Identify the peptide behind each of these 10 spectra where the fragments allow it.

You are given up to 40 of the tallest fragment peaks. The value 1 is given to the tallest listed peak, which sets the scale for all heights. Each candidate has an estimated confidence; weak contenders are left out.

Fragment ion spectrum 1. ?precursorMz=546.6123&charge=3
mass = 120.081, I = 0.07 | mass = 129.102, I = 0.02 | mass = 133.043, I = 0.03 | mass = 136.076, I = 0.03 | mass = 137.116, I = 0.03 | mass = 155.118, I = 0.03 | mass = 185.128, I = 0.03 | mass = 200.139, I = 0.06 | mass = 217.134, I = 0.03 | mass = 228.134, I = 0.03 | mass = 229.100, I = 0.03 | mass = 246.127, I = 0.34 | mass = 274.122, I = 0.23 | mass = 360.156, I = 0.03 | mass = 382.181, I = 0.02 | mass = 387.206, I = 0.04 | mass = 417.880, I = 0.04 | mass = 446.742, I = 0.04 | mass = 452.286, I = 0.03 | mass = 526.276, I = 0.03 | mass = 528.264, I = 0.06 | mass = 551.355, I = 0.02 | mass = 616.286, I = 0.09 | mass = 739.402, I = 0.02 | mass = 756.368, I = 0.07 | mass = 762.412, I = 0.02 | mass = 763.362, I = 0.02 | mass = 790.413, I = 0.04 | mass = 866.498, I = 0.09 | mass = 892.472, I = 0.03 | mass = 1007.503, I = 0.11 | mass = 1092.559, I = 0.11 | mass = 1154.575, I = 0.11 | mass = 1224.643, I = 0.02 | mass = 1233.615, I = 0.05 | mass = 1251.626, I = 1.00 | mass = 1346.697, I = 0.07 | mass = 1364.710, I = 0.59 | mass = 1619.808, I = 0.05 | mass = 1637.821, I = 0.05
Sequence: C[Carbamidomethyl]ILPFDK[Label:13C(6)15N(2)]ETGFHR[Label:13C(6)15N(4)], probability 0.99
Modified residues: carbamidomethylation on C1, a heavy SILAC label on K7 and a heavy SILAC label on R13
Bond coverage: 9 of 12
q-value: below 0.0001
Fragment ions: 1251.626 [y10], 1364.710 [y11], 246.127 [a2], 274.122 [b2], 1154.575 [y9], 1007.503 [y8], 756.368 [y6], 1346.697 [y11-H2O], 120.081 [immonium F], 1233.615 [y10-H2O], 1637.821 [p], 446.742 [y7²⁺], 417.880 [y10³⁺], 387.206 [b3], 185.128 [y1], 892.472 [y7], 526.276 [y4], 133.043 [a1], 360.156 [int PFD], 739.402 [y12²⁺]

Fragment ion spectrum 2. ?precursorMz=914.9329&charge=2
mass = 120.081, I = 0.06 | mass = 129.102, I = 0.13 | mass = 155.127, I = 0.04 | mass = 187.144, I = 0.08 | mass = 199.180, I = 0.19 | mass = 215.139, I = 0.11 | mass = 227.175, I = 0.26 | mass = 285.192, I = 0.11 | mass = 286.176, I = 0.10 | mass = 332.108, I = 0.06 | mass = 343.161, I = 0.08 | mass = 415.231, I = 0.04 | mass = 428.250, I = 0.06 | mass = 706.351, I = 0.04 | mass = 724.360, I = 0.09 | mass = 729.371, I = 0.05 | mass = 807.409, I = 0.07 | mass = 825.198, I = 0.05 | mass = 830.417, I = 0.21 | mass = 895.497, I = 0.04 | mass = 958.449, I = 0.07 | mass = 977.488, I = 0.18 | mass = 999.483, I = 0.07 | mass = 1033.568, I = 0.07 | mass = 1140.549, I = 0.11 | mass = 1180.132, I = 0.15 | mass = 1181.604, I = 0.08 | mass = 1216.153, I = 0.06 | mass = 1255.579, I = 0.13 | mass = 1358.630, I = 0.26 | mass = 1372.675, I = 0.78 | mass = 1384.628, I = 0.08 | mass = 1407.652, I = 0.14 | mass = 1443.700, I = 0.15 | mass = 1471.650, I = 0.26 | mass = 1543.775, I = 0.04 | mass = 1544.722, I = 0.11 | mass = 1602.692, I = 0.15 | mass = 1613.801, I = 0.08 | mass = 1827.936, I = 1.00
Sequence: LLMSEDYFTQAM[Oxidation]EVK[Label:13C(6)15N(2)], probability 0.99
Modified residues: oxidation on M12 and a heavy SILAC label on K15
Bond coverage: 9 of 14
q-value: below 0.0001
Fragment ions: 1471.650 [y12], 227.175 [b2], 830.417 [y7], 199.180 [a2], 977.488 [y8], 1602.692 [y13], 1407.652 [y12-CH4SO], 1255.579 [y10], 1140.549 [y9], 1384.628 [y11], 120.081 [immonium F], 332.108 [int SED], 729.371 [y6], 155.127 [y1]

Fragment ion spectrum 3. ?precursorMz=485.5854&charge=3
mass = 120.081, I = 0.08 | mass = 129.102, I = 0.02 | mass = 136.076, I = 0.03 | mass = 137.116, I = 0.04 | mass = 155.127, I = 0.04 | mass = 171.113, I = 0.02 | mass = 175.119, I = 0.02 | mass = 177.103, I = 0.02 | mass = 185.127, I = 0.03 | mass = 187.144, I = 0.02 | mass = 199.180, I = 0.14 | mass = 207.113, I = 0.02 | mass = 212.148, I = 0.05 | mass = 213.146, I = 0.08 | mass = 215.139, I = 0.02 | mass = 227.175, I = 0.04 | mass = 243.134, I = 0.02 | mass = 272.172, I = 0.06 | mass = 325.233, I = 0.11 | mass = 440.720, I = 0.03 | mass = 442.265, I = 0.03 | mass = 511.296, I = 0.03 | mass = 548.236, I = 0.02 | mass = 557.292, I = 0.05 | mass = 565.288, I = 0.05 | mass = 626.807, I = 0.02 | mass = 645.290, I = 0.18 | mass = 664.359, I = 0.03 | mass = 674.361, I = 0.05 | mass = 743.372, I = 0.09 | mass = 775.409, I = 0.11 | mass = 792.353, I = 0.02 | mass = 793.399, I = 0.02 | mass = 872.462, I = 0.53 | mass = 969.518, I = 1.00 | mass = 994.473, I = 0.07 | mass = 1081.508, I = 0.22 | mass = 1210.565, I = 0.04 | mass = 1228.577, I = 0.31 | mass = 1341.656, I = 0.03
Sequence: LLFSGGHWDGSLR[Label:13C(6)15N(4)], probability 0.99
Modified residues: a heavy SILAC label on R13
Bond coverage: 9 of 12
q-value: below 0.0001
Fragment ions: 1228.577 [y11], 1081.508 [y10], 199.180 [a2], 743.372 [y6], 120.081 [immonium F], 994.473 [y9], 557.292 [y5], 227.175 [b2], 1210.565 [y11-H2O], 1341.656 [y12], 185.127 [y1], 442.265 [y4], 440.720 [y7²⁺], 626.807 [b12-H2O²⁺]

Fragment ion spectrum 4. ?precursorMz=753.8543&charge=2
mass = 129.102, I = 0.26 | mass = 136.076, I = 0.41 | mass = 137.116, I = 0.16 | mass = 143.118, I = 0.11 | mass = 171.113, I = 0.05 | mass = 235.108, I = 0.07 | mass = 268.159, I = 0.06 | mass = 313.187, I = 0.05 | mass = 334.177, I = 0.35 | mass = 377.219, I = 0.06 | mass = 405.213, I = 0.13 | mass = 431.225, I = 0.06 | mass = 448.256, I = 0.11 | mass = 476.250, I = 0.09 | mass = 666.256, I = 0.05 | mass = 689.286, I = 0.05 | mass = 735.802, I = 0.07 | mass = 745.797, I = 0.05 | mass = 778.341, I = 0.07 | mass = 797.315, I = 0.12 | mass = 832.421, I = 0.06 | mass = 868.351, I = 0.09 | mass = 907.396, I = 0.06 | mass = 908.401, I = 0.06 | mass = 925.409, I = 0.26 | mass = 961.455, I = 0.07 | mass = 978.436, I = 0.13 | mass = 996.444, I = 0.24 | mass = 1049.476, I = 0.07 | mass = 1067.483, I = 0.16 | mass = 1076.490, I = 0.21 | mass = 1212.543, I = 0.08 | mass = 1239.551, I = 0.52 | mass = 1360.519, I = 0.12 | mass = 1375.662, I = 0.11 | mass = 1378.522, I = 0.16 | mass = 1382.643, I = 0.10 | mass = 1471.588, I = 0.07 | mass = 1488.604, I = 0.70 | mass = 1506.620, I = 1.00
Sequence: MK[Label:13C(6)15N(2)]YDESDNAFIR[Label:13C(6)15N(4)], probability 0.80; else other, probability 0.20
Fragment ions: 1239.551 [y10], 136.076 [immonium Y], 1076.490 [y9], 1375.662 [y11], 961.455 [y8], 268.159 [b2], 431.225 [b3], 832.421 [y7]

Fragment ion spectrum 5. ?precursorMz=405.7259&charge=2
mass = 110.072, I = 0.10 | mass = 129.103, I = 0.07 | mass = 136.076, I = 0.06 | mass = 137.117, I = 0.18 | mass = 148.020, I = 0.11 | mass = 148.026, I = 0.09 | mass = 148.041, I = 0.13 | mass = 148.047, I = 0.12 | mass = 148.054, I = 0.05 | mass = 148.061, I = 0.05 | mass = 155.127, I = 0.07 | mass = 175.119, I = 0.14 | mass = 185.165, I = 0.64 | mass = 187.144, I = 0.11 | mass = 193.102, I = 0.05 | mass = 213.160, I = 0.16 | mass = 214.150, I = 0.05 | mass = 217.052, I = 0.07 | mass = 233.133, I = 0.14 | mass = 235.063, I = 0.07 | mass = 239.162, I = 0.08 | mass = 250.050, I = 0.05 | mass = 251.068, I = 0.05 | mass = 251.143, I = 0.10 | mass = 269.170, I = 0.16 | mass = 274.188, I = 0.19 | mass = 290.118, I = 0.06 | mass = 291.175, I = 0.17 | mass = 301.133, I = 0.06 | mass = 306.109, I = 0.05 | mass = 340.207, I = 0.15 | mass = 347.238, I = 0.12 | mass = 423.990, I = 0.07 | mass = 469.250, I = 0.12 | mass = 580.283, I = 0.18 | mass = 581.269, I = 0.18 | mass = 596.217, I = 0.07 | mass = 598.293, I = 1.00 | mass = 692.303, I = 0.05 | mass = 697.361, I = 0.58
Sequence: IVEEANK[Label:13C(6)15N(2)], probability 0.99
Modified residues: a heavy SILAC label on K7
Bond coverage: 6 of 6
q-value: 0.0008
Fragment ions: 598.293 [y5], 185.165 [a2], 697.361 [y6], 581.269 [y5-NH3], 580.283 [y5-H2O], 137.117 [y1-H2O], 269.170 [y2], 213.160 [b2], 340.207 [y3], 469.250 [y4], 155.127 [y1]

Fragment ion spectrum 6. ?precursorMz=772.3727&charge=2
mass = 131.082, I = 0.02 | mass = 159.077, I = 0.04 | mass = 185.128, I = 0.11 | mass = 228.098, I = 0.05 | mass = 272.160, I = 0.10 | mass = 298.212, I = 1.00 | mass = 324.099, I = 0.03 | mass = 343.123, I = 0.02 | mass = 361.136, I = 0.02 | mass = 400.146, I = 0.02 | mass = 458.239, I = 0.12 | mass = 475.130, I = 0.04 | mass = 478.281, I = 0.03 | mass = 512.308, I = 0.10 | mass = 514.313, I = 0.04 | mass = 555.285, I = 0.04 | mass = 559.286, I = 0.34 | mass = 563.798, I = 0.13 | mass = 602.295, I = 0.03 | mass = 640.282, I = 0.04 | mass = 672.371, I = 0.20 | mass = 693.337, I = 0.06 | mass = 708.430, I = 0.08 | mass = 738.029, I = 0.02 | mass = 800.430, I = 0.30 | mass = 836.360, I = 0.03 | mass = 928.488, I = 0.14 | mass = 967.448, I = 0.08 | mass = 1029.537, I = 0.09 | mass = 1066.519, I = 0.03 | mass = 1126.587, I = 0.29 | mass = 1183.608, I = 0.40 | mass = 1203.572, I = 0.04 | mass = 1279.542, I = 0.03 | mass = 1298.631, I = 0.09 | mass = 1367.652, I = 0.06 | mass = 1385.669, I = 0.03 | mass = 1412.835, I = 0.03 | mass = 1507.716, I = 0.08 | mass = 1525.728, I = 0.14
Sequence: GTSDGPTQQLTWSR[Label:13C(6)15N(4)], probability 0.99
Modified residues: a heavy SILAC label on R14
Bond coverage: 12 of 13
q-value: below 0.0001
Fragment ions: 1183.608 [y10], 559.286 [y4], 800.430 [y6], 1126.587 [y9], 672.371 [y5], 928.488 [y7], 563.798 [y9²⁺], 458.239 [y3], 185.128 [y1], 272.160 [y2], 1298.631 [y11], 1029.537 [y8], 967.448 [b10-H2O], 1367.652 [y12-H2O], 693.337 [y12²⁺], 228.098 [b3-H2O], 159.077 [b2], 555.285 [y9-NH3²⁺], 1385.669 [y12], 131.082 [a2], 361.136 [b4], 343.123 [b4-H2O], 400.146 [b5-H2O]

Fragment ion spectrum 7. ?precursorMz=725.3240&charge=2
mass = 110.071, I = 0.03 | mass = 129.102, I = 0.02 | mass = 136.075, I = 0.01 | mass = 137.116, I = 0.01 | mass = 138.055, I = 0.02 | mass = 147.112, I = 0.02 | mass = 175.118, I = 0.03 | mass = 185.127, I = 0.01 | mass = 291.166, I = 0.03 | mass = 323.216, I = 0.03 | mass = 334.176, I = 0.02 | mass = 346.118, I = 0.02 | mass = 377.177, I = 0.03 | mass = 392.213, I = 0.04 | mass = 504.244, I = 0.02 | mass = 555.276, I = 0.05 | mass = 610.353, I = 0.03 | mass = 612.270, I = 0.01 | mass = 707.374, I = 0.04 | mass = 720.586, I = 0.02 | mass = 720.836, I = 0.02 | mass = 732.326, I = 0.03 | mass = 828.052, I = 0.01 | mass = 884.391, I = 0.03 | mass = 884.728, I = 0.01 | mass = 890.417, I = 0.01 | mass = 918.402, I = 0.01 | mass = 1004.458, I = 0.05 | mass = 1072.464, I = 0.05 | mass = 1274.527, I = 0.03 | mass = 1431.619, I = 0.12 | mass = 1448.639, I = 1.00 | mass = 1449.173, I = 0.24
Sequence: RGSASGSEPAGDSDR with an M+1 precursor, probability 0.60; else other, probability 0.40
Fragment ions: 1448.639 [p], 1072.464 [b12], 1274.527 [b14], 377.177 [y3], 175.118 [y1], 732.326 [b8]

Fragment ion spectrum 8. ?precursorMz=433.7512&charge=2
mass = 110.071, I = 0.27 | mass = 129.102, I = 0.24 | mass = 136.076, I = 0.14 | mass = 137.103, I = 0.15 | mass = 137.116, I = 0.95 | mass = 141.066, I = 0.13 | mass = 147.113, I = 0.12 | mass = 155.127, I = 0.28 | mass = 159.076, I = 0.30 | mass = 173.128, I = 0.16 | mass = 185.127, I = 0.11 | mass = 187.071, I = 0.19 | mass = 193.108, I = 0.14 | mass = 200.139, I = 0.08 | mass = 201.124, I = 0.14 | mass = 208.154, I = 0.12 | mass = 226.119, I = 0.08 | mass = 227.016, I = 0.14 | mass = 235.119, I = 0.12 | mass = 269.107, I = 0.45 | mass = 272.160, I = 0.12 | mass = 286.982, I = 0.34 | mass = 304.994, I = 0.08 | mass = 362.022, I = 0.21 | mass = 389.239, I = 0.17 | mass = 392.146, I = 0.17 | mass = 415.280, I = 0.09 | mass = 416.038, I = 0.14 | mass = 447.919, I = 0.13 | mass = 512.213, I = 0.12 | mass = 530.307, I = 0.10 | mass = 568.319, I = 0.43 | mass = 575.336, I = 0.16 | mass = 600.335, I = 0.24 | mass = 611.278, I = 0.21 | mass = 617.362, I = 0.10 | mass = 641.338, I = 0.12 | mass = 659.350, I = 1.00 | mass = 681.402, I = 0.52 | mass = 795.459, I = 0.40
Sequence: AK[Label:13C(6)15N(2)]EDFLK[Label:13C(6)15N(2)], probability 0.99
Modified residues: a heavy SILAC label on K2 and a heavy SILAC label on K7
Bond coverage: 5 of 6
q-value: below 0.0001
Fragment ions: 659.350 [y5], 137.116 [y1-H2O], 795.459 [y6], 155.127 [y1], 392.146 [int EDF], 208.154 [b2], 641.338 [y5-H2O], 530.307 [y4], 415.280 [y3]

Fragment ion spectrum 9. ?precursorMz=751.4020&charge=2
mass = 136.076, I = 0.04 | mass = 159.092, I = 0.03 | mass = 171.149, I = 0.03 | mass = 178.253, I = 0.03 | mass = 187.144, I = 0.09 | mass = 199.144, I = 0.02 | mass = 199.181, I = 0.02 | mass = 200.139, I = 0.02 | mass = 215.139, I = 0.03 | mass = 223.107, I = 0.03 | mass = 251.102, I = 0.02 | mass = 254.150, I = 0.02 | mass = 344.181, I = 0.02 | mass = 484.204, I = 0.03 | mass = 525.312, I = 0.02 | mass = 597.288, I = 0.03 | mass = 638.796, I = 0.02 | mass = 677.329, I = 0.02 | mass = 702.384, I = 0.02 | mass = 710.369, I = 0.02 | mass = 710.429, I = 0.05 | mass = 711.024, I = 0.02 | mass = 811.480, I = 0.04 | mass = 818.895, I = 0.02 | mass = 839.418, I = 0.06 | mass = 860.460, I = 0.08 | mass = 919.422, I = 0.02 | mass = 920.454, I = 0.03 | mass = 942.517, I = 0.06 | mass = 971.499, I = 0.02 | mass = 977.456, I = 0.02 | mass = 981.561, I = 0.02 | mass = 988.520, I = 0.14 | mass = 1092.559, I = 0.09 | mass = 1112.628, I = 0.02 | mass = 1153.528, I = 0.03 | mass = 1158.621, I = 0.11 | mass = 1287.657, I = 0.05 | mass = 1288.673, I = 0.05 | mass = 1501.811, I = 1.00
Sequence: TLEGIQYDNSILK[Label:13C(6)15N(2)], probability 0.75; else other, probability 0.25
Fragment ions: 988.520 [y8], 1158.621 [y10], 187.144 [a2], 860.460 [y7], 1287.657 [y11], 136.076 [immonium Y], 215.139 [b2], 344.181 [b3], 971.499 [y8-NH3]

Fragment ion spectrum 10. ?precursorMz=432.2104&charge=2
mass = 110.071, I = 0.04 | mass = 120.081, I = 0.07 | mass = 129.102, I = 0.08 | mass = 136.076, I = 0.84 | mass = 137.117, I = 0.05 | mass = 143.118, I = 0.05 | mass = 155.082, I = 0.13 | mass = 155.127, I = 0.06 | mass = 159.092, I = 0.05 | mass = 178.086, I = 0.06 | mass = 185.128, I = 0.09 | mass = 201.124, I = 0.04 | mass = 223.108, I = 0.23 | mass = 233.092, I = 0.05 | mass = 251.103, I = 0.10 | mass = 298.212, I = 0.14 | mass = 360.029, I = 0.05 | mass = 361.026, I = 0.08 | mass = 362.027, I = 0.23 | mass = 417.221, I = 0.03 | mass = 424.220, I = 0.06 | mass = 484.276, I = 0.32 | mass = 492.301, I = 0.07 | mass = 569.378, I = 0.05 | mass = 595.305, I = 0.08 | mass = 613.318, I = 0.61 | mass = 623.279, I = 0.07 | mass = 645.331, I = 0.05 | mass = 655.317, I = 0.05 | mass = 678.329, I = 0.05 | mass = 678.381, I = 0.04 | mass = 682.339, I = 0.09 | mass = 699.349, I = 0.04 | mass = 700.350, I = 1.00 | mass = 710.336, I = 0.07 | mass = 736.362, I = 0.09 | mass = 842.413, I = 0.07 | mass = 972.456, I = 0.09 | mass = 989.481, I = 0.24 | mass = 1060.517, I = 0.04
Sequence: YSEGEIR[Label:13C(6)15N(4)], probability 0.99
Modified residues: a heavy SILAC label on R7
Bond coverage: 5 of 6
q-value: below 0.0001
Fragment ions: 700.350 [y6], 136.076 [immonium Y], 613.318 [y5], 484.276 [y4], 223.108 [a2], 298.212 [y2], 251.103 [b2], 185.128 [y1], 682.339 [y6-H2O], 595.305 [y5-H2O], 233.092 [b2-H2O]

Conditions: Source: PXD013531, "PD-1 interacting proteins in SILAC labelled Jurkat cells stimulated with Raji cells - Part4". The origin of the sample is Homo sapiens. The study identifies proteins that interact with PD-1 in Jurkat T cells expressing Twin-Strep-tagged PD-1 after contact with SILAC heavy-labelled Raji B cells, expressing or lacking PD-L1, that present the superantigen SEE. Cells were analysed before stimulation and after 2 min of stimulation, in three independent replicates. Proteolysis: trypsin. Mass spectrometer: Orbitrap Fusion Lumos. Where isotope peaks gave a fragment's charge, it was converted to its singly charged m/z.